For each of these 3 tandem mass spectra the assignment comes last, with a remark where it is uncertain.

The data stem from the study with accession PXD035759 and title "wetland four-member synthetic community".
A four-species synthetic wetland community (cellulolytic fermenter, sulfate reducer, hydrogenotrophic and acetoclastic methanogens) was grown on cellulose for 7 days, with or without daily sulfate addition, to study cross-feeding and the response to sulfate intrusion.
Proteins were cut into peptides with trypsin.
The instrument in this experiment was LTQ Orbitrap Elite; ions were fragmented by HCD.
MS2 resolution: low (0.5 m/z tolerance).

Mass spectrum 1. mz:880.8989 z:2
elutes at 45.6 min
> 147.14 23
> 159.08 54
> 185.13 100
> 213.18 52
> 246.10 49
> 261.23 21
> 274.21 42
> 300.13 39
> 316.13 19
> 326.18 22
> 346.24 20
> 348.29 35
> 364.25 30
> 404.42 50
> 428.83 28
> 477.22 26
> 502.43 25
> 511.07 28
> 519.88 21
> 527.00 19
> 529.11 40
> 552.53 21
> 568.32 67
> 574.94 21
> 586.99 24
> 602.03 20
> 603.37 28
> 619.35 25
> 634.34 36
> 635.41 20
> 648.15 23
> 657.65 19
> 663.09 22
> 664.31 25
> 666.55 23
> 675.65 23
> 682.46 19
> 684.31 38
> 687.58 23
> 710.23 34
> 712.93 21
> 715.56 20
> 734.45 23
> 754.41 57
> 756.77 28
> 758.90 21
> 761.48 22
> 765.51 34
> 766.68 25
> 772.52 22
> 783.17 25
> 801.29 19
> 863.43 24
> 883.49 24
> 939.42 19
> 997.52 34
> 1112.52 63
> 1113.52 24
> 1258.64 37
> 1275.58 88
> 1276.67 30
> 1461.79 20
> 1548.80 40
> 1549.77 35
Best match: LVSWYDNEWGYSNK (almost certain, 99%)
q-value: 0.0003 | Species: Ruminiclostridium cellulolyticum
Explained peaks:
y1 147.14
immonium W 159.08
a2 185.13
b2 213.18
y2 261.23
b3 300.13
y3 348.29
y5 568.32
y6 754.41
y7 883.49
y8 997.52
y9 1112.52
y9 M+1 1113.52
y10 1275.58
y10 M+1 1276.67
y11 1461.79
y12 1548.80
y12 M+1 1549.77

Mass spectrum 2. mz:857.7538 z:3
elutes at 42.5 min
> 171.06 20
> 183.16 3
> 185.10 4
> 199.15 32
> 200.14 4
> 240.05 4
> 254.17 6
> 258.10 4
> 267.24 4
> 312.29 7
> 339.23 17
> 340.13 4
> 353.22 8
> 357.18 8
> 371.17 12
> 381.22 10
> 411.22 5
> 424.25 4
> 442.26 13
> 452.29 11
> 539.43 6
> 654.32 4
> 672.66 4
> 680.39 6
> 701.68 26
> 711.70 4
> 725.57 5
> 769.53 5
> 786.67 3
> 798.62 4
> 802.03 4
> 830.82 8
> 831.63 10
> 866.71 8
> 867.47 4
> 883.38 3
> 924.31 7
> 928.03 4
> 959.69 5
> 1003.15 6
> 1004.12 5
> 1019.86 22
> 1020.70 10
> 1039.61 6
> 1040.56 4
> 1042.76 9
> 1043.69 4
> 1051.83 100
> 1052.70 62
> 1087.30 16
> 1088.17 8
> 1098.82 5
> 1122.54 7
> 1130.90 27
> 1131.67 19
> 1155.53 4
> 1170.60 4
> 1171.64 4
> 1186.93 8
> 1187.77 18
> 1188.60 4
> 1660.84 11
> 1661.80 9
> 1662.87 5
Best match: VVISAPSADAPM(+15.99)FVMGVNDDKYTK (more likely than not, 80%); alternatively VVISAPSADAPMFVM(+15.99)GVNDDKYTK (less likely, 20%)
The peaks do not settle the modification site.
Species: Ruminiclostridium cellulolyticum
Explained peaks under the best match:
a2 171.06
b2 199.15
b3 312.29
a4 371.17
b4-H2O 381.22
y3 411.22
y7++ or a5 442.26
b5-H2O 452.29
b14++ or y19+++ 701.68
b8 725.57
y6 769.53
y14++ 830.82
y15++ 866.71
y7 883.38
y18++ 1003.15
y9 1039.61
y9 M+1 1040.56
y19-H2O++ 1042.76
y19++ 1051.83
y20++ 1087.30
y21++ 1130.90
b12 1155.53
y10 1170.60
y22++ 1186.93
y14 1660.84
y14 M+1 1661.80

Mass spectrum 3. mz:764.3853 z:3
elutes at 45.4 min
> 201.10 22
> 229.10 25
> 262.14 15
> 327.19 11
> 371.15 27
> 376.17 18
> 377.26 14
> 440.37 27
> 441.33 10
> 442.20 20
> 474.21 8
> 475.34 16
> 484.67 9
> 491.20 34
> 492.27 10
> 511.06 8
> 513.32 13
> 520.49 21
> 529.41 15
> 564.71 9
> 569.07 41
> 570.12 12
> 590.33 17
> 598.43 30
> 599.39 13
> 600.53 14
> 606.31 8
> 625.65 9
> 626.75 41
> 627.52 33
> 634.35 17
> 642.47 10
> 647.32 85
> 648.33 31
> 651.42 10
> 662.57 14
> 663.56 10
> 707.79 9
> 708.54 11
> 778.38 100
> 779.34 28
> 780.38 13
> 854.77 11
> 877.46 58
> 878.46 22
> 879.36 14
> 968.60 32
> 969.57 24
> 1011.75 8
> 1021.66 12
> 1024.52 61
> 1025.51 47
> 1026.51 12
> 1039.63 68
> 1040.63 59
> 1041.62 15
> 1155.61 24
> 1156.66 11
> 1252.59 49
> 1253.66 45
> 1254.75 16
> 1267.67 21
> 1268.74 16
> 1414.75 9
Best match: KVVISAPSADAPMFVMGVNDDK (almost certain, 99%)
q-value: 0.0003 | Species: Ruminiclostridium cellulolyticum
Explained peaks:
y2 262.14
b3 327.19
b4 440.37
b4 M+1 441.33
y4-NH3 474.21
y4 491.20
y4 M+1 492.27
b11++ 520.49
b12++ 569.07
y5 590.33
b6 598.43
b6 M+1 599.39
y11++ 626.75
b13++ 634.35
y6 647.32
y6 M+1 648.33
y12++ 662.57
b14++ 707.79
y7 778.38
y7 M+1 779.34
y8 877.46
y8 M+1 878.46
b10 968.60
b10 M+1 969.57
y9 1024.52
y9 M+1 1025.51
b11 1039.63
y10 1155.61
y10 M+1 1156.66
y11 1252.59
y11 M+1 1253.66
b13 1267.67
b13 M+1 1268.74
b14 1414.75